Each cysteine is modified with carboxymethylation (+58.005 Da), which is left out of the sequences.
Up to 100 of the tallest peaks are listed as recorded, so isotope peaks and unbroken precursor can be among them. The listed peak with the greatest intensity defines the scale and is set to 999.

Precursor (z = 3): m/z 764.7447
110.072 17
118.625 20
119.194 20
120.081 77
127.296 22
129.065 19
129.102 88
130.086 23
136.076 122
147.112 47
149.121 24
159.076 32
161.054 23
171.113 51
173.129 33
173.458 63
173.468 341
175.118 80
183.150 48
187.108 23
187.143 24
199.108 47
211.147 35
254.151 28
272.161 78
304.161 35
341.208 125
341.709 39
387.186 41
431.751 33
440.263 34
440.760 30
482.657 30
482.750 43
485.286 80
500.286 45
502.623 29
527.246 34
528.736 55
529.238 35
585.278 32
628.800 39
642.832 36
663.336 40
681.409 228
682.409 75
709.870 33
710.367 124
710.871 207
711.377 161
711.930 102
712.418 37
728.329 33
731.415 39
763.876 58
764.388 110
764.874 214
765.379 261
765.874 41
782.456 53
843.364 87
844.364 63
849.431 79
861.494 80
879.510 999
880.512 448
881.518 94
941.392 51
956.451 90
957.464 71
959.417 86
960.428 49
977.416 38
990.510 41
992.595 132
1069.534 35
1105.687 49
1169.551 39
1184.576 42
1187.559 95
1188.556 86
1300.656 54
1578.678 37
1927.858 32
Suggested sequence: ASLDSAGGSGSSPILLPTPVVGGPR (confidence 0.90)
Mods: none
Calculated mass: 2291.2121 Da
Mass error: +0.1 ppm
Explained intensity: 50%
Backbone bonds with an ion: 11 of 24
Source protein: Rhotekin (RTKN, Q9BST9)
Location: 231-255
Observed mass: 2291.212 Da
Labelled peaks: 129.065 (internal AG), 159.076 (b2), 171.113 (internal PT-CO), 175.118 (y1), 183.150 (internal PI-CO), 199.108 (internal PT), 211.147 (internal PI), 254.151 (b3-H2O), 272.161 (b3), 341.208 (y7^2), 341.709 (y7^2 iso1), 387.186 (b4), 431.751 (y9-NH3^2), 440.263 (y9^2), 485.286 (y5), 527.246 (b6-H2O), 681.409 (y7), 682.409 (y7 iso1), 728.329 (b9-H2O), 782.456 (y8), 861.494 (y9-H2O), 879.510 (y9), 880.512 (y9 iso1), 881.518 (y9 iso2), 959.417 (b12-H2O), 960.428 (b12-H2O iso1), 977.416 (b12), 992.595 (y10), 1105.687 (y11), 1169.551 (b14-H2O), 1187.559 (b14), 1188.556 (b14 iso1), 1300.656 (b15)

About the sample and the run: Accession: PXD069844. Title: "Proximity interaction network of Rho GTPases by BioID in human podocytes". The sample originates from Homo sapiens. Sample details: material: immortalized podocytes, streptavidin pulldown; treatment: BioID bait Rac1; genotype: nucleotide-free mutant. Digestion protease: trypsin. Which instrument? Orbitrap Fusion.